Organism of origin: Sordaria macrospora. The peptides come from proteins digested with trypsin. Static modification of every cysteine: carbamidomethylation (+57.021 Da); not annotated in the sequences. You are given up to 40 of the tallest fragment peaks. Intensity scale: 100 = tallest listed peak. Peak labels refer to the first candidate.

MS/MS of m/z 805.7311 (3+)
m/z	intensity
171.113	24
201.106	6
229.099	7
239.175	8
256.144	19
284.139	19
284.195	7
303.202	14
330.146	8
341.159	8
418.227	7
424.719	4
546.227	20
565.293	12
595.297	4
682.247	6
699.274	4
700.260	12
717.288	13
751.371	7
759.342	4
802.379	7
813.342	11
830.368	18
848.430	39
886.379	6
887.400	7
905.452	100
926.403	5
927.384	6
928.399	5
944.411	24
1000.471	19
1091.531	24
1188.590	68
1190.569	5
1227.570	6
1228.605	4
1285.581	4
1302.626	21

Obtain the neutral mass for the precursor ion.
It comes to 2414.171 Da, via (m/z − 1.00728) × 3.

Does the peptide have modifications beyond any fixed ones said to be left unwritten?
No reportable modification.

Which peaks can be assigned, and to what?
171.113 b2, 201.106 y4-NH3++, 229.099 internal PM, 256.144 internal PW-CO, 284.139 internal PW, 284.195 b3, 303.202 y3, 330.146 internal PMT, 341.159 internal PWG, 418.227 y4, 424.719 y7++, 565.293 y5, 751.371 y6, 848.430 y7, 905.452 y8, 1000.471 b10, 1091.531 y9, 1188.590 y10, 1285.581 y11-NH3, 1302.626 y11

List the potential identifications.
VAIPMTTDNGINPWGPWFDGVK
Confidence: 99%

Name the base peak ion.
m/z 905.452 is identified as y8, representing the last 8 residues (GPWFDGVK), charge 1+.

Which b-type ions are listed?
b2, b3 and b10.

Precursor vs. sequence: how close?
By calculation the m/z is 805.7316, which means an error of -0.6 ppm.

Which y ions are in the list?
y3, y4, y5, y6, y7, y8, y9, y10 and y11.